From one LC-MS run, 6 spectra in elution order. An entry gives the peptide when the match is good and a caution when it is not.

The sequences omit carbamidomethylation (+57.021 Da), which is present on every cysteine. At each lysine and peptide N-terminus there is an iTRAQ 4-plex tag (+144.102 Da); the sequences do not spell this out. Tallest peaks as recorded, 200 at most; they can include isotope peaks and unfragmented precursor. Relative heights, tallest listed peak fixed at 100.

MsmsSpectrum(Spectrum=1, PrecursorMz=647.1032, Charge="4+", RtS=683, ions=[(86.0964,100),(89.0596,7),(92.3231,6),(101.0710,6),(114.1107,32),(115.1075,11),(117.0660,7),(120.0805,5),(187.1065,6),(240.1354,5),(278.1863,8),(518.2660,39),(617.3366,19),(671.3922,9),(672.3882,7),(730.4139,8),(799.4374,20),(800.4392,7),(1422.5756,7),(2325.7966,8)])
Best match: VALQDAGLSVSDIDDVILVGGQTR
Assignment confidence: weak
Runners-up: none close
Fragment ions:
* 86.0964 = immonium L/I
* 101.0710 = immonium Q
* 114.1107 = tag reporter
* 115.1075 = tag reporter
* 187.1065 = int SV
* 518.2660 = y5
* 617.3366 = y6
* 671.3922 = b5
* 730.4139 = y7
* 799.4374 = b7
* 800.4392 = b7 iso1

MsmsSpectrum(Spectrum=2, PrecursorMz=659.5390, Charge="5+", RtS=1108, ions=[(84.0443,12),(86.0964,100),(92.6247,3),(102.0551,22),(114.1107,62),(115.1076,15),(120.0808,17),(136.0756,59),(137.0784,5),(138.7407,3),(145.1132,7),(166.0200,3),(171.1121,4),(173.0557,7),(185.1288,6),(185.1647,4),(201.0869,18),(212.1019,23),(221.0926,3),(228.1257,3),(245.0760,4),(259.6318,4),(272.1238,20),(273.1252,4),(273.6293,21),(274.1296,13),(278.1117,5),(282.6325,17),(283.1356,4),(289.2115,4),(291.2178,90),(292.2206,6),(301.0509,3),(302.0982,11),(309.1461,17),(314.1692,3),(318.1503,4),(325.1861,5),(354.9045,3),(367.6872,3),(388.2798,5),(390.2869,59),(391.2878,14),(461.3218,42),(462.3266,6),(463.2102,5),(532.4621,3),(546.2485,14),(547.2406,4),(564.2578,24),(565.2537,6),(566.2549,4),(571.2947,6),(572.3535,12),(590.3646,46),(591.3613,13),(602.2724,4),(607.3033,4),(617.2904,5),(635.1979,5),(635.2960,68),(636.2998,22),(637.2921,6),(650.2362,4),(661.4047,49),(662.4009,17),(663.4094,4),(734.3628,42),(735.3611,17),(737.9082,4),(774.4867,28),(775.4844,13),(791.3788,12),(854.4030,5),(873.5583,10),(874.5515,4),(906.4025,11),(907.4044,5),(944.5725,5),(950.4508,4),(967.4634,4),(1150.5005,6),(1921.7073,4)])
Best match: GM[Oxidation]NTAVGDEGGYAPNLGSNAEALAVIAEAVK
Assignment confidence: strong
Runners-up: none close
Elemental formula: C135[13C]6H229N37[15N]2O49S
Error: +2.9 ppm
Cleavages seen: 13 of 30
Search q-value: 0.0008
Fragment ions:
* 84.0443 = immonium E-H2O
* 86.0964 = immonium L/I
* 102.0551 = immonium E
* 114.1107 = tag reporter
* 115.1076 = tag reporter
* 136.0756 = immonium Y
* 137.0784 = immonium Y iso1
* 171.1121 = int AV
* 173.0557 = int GD
* 185.1288 = int AL
* 201.0869 = int AE
* 212.1019 = int PN
* 221.0926 = int GY
* 245.0760 = int DE
* 272.1238 = int VGD
* 273.1252 = int VGD iso1
* 278.1117 = int GGY
* 291.2178 = y1
* 292.2206 = y1 iso1
* 302.0982 = int GDE
* 314.1692 = int EAL
* 325.1861 = int PNL
* 390.2869 = y2
* 391.2878 = y2 iso1
* 461.3218 = y3
* 462.3266 = y3 iso1
* 463.2102 = b3
* 546.2485 = b4-H2O
* 547.2406 = b4-NH3
* 564.2578 = b4
* 571.2947 = b5-CH4SO
* 572.3535 = y4-H2O
* 590.3646 = y4
* 607.3033 = a5
* 617.2904 = b5-H2O
* 635.2960 = b5
* 636.2998 = b5 iso1
* 661.4047 = y5
* 734.3628 = b6
* 735.3611 = b6 iso1
* 774.4867 = y6
* 775.4844 = y6 iso1
* 791.3788 = b7
* 873.5583 = y7
* 906.4025 = b8
* 907.4044 = b8 iso1

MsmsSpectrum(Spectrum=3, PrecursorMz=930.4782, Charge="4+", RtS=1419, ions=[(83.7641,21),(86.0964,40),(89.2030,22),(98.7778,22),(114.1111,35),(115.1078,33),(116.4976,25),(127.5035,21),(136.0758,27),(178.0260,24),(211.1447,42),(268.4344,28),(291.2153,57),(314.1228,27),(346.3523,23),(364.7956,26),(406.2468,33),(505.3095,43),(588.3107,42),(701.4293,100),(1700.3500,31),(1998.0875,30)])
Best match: TENVFVDEPLIHATTYIPLMDNADSSPVVDK
Assignment confidence: weak
Runners-up: none close
Fragment ions:
* 86.0964 = immonium L/I
* 114.1111 = tag reporter
* 115.1078 = tag reporter
* 136.0758 = immonium Y
* 211.1447 = int PL
* 291.2153 = y1
* 406.2468 = y2
* 505.3095 = y3
* 588.3107 = b4
* 701.4293 = y5

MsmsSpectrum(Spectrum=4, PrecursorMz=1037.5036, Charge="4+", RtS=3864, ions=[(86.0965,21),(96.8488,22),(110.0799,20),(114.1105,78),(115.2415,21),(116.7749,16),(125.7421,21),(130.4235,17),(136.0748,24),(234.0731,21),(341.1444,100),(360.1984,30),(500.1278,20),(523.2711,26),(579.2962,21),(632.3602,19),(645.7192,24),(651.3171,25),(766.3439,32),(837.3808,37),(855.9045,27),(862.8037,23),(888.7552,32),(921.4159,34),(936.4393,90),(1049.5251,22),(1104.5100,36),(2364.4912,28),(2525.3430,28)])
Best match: IVAEAACAEGETIHNM[Oxidation]PGGATPDQVYAALLVADQYGQR
Assignment confidence: very weak
Runners-up: IVAEAACAEGETIHNMP[Oxidation]GGATPDQVYAALLVADQYGQR - very weak
Fragment ions (best match):
* 86.0965 = immonium L/I
* 114.1105 = tag reporter
* 136.0748 = immonium Y
* 341.1444 = int PDQ
* 360.1984 = y3
* 523.2711 = y4
* 651.3171 = y5
* 766.3439 = y6
* 837.3808 = y7
* 855.9045 = b15²⁺
* 936.4393 = y8
* 1049.5251 = y9

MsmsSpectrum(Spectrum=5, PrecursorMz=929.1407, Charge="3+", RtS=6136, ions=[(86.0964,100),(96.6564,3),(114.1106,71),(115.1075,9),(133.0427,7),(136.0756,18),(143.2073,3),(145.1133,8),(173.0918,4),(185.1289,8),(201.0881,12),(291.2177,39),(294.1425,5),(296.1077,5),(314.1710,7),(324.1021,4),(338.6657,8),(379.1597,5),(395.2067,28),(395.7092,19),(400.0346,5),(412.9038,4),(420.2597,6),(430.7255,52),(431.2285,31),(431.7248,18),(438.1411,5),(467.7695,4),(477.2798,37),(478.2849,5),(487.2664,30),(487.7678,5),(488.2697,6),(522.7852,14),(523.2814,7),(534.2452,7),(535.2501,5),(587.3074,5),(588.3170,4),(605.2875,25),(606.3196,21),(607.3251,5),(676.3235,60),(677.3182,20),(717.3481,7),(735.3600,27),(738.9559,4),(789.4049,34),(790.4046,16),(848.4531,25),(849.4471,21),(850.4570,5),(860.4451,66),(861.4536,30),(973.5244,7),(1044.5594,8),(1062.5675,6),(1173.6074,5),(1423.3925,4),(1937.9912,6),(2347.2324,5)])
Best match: CTQAALALAELCYNTLLEEGEK
Assignment confidence: very strong
Runners-up: none close
Elemental formula: C114[13C]6H197N29[15N]2O40S2
Error: +3.1 ppm
Cleavages seen: 15 of 21
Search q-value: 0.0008
Fragment ions:
* 86.0964 = immonium L/I
* 114.1106 = tag reporter
* 115.1075 = tag reporter
* 133.0427 = immonium C(cam)
* 136.0756 = immonium Y
* 173.0918 = int AE-CO
* 185.1289 = int AL
* 201.0881 = int AE
* 291.2177 = y1
* 296.1077 = int CY-CO
* 314.1710 = int LAE
* 324.1021 = int CY
* 379.1597 = int YNT
* 420.2597 = y2
* 477.2798 = y3
* 478.2849 = y3 iso1
* 522.7852 = y8-H2O²⁺
* 534.2452 = b3
* 535.2501 = b3 iso1
* 605.2875 = b4
* 606.3196 = y4
* 607.3251 = y4 iso1
* 676.3235 = b5
* 717.3481 = y5-H2O
* 735.3600 = y5
* 789.4049 = b6
* 790.4046 = b6 iso1
* 848.4531 = y6
* 860.4451 = b7
* 861.4536 = b7 iso1
* 973.5244 = b8
* 1044.5594 = b9
* 1062.5675 = y8
* 1173.6074 = b10
* 1937.9912 = b16

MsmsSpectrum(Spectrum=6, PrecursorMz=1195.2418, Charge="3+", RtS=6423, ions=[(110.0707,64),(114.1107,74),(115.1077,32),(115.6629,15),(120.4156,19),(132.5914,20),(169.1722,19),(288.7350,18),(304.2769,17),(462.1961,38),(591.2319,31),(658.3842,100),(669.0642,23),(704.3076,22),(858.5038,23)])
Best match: SDDELLDDFFHDQSTATSQAGTLSSIPTALTR
Assignment confidence: weak
Runners-up: none close
Fragment ions:
* 110.0707 = immonium H
* 114.1107 = tag reporter
* 115.1077 = tag reporter
* 462.1961 = b3
* 591.2319 = b4
* 658.3842 = y6
* 858.5038 = y8

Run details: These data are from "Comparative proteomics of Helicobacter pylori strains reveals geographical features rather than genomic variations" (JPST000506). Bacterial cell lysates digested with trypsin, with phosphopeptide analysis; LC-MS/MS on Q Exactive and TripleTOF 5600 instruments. Sample conditions: organism: Helicobacter pylori. Proteins were digested with trypsin.